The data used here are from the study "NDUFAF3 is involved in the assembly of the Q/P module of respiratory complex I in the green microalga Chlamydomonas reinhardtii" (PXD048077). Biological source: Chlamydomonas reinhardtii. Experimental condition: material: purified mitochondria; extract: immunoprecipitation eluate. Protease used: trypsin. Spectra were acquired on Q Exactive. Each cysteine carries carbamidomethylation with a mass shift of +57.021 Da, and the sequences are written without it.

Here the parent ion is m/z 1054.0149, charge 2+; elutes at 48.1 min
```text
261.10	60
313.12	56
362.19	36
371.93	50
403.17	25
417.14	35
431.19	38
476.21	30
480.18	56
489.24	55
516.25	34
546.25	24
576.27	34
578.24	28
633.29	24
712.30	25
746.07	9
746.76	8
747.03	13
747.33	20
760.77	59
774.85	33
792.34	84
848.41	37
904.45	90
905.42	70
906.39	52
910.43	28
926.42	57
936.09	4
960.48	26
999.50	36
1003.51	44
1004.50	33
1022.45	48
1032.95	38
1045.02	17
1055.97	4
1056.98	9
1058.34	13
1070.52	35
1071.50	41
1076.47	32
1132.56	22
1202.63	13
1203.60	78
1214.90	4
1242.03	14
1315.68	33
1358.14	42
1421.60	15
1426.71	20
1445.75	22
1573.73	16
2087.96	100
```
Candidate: MISTTEEIAQVGTISANGER [90%]
Mods: none; Molecular formula: C86H147N25O34S; Precursor mass error: -5.2 ppm; Matched intensity: 28%; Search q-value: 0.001; Source protein: Mitochondrial chaperonin 60 (cpn60C, I2FKQ9); Protein positions: 164-183; Organism: Chlamydomonas reinhardtii; Measured neutral mass: 2106.015 Da
Assignments: {"546.25": "y5", "633.29": "y6", "904.45": "y9", "1003.51": "y10", "1202.63": "y12", "1315.68": "y13", "792.34": "b7", "905.42": "b8", "1203.60": "b11", "1426.71": "y14-18", "516.25": "b5-18", "1045.02": "parent-18^2+"}